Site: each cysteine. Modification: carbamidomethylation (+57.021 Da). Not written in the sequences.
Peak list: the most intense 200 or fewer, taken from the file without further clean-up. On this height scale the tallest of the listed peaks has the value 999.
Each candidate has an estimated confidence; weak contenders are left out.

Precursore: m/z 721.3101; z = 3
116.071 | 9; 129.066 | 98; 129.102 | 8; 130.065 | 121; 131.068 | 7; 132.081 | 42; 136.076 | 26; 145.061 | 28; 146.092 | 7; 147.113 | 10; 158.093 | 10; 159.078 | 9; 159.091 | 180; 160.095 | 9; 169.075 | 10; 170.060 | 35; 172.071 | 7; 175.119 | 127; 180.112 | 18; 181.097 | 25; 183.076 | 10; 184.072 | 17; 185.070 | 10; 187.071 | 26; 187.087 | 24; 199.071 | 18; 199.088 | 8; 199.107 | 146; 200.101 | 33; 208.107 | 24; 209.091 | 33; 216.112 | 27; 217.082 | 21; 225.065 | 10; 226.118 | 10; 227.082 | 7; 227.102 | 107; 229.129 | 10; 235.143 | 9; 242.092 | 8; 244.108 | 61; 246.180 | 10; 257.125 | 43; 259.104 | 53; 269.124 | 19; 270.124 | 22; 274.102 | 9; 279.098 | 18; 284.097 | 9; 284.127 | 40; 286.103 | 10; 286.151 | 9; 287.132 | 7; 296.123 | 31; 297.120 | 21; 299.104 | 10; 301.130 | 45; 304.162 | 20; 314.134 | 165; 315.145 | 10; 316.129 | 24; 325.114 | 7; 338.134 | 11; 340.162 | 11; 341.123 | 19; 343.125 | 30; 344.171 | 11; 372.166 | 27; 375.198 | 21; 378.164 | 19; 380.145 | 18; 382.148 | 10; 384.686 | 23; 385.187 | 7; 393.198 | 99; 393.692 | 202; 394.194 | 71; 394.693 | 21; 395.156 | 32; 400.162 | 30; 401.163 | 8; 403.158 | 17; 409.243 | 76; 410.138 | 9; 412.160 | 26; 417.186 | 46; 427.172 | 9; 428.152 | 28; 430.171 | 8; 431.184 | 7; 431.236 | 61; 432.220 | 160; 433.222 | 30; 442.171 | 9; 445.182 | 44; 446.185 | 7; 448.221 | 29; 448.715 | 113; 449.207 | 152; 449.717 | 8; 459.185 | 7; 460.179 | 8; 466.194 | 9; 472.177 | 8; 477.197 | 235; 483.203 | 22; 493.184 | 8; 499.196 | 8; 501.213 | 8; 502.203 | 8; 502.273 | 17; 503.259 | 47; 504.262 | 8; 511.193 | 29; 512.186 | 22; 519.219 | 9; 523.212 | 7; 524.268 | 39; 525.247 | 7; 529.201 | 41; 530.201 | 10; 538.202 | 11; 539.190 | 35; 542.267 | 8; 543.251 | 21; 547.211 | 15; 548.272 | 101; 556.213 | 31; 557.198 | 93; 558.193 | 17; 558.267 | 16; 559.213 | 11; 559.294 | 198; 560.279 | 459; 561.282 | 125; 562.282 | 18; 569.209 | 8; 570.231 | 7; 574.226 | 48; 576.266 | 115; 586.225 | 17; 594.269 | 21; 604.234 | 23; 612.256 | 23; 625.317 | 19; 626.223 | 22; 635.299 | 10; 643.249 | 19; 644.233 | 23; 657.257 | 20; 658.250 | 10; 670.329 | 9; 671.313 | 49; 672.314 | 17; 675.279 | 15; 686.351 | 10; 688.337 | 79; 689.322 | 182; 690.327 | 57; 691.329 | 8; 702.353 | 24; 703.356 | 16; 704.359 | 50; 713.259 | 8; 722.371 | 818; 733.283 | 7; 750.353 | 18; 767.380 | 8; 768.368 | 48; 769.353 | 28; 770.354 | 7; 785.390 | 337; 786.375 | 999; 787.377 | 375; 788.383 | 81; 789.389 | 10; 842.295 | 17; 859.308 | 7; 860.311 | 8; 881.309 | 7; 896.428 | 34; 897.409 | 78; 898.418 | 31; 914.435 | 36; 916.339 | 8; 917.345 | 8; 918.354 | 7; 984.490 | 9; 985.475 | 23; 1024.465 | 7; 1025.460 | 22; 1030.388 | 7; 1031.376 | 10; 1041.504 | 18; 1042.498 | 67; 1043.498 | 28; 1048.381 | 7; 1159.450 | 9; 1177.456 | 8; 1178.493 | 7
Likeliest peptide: SGNWESSEGWGAQPEGAGAQ(deam)R
Assignment confidence: firm
Modified residues: deamidation on Q20
Molecular formula: C90H128N28O35
Monoisotopic mass: 2160.9097 Da
Explained intensity: 57%
From protein: Sorting nexin-9 (SNX9, Q9Y5X1)
Residues: 116-136
Taxon: Homo sapiens
Peaks accounted for: internal GA at 129.066, b2 at 145.061, y1-NH3 at 158.093, internal EG-CO at 159.078, W immonium at 159.091, W immonium iso1 at 160.095, internal GN at 172.071, y1 at 175.119, internal EG at 187.071, internal ES-H2O at 199.071, internal PE-CO at 199.107, internal AQ at 200.101, internal PE-H2O at 209.091, internal GW-CO at 216.112, internal ES at 217.082, internal QP at 226.118, internal PE at 227.102, internal GW at 244.108, internal GAQ at 257.125, b3 at 259.104, internal SEG at 274.102, y2-H2O at 286.151, y2-NH3 at 287.132, internal NW at 301.130, y2 at 304.162, internal WGA at 315.145, internal WE at 316.129, internal GWGA at 372.166, y3 at 375.198, y8-H2O++ at 384.686, y8-H2O++ iso1 at 385.187, y8++ at 393.692, y8++ iso1 at 394.194, y8++ iso2 at 394.693, internal WES at 403.158, internal NWE-H2O at 412.160, a4 at 417.186, b4-H2O at 427.172, internal NWE at 430.171, y4 at 432.220, y4 iso1 at 433.222, b4 at 445.182, b4 iso1 at 446.185, y9-H2O++ at 448.715, y9-NH3++ at 449.207, y5 at 503.259, y5 iso1 at 504.262, y6-NH3 at 543.251, b5-H2O at 556.213, b5-NH3 at 557.198, y6 at 560.279, y6 iso1 at 561.282, y6 iso2 at 562.282, b5 at 574.226, b6-H2O at 643.249, b6-NH3 at 644.233, y7-H2O at 671.313, y7-H2O iso1 at 672.314, y7 at 689.322, y7 iso1 at 690.327, y7 iso2 at 691.329, y8-H2O at 768.368, y8-NH3 at 769.353, y8-NH3 iso1 at 770.354, y8 at 786.375, y8 iso1 at 787.377, y8 iso2 at 788.383, y8 iso3 at 789.389, b8-NH3 at 860.311, y9-H2O at 896.428, y9-NH3 at 897.409, y9-NH3 iso1 at 898.418, y9 at 914.435, b9-H2O at 916.339, b9-H2O iso1 at 917.345, b9-H2O iso2 at 918.354, y10 at 985.475, y11-NH3 at 1025.460, y11 at 1042.498, y11 iso1 at 1043.498, b11-H2O at 1159.450, b11 at 1177.456

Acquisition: The analysed material came from Homo sapiens. The digestion used trypsin. The fragmentation method was HCD.